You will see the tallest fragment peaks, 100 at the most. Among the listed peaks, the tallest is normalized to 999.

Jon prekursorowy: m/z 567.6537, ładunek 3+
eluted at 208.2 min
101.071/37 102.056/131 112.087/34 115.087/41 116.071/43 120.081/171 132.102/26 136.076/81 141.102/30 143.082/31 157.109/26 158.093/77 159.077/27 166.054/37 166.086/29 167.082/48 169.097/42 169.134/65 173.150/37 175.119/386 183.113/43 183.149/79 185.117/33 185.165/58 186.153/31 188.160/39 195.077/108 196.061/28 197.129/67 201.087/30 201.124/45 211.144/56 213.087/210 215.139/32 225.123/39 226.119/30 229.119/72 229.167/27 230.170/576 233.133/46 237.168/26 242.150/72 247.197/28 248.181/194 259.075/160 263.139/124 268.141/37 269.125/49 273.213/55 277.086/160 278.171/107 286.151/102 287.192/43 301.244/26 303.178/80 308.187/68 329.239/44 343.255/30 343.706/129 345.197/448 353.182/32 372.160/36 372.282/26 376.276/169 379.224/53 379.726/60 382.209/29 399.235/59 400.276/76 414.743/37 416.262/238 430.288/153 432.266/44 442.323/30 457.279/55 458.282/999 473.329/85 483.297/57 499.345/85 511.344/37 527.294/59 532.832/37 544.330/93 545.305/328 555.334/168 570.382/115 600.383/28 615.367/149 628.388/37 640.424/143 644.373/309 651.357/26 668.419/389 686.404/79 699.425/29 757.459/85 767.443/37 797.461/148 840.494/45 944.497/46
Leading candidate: [TMT6plex]-DLPLEM[Oxidation]LVELQR
Confidence in the match: very high, 99%
Mods: a TMT 6/10/11-plex tag on the N-terminus and oxidation on M6
Theoretical neutral mass: 1699.9381 Da
Error: +0.7 ppm
Intensity explained: 59%
Cleavages seen: 11 of 11
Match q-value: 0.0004
Measured neutral mass: 1699.939 Da
Order not fixed by the main ion series: none
What each peak is:
175.12  y_1
303.18  y_2
416.26  y_3
545.31  y_4
644.37  y_5
757.46  y_6
345.20  b_1
458.28  b_2
555.33  b_3
668.42  b_4
797.46  b_5
944.50  b_6
157.11  y_1-H2O
158.09  y_1-NH3
286.15  y_2-NH3
399.24  y_3-NH3
527.29  y_4-H2O
840.49  y_7-CH4SO
430.29  a_2
640.42  a_4
183.15  internal LP-CO
201.12  internal VE-CO
211.14  internal LP
229.12  internal VE
242.15  internal LQ
259.08  internal EM[Oxidation]-H2O
277.09  internal EM[Oxidation]
101.07  immonium Q
102.06  immonium E
112.09  immonium R-NH3
230.17  cleaved tag

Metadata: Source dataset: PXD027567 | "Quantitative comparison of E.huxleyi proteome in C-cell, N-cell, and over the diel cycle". Sample origin: Emiliania huxleyi. Proteins were cut into peptides with trypsin. The instrument was Q Exactive HF, and the fragmentation method was HCD.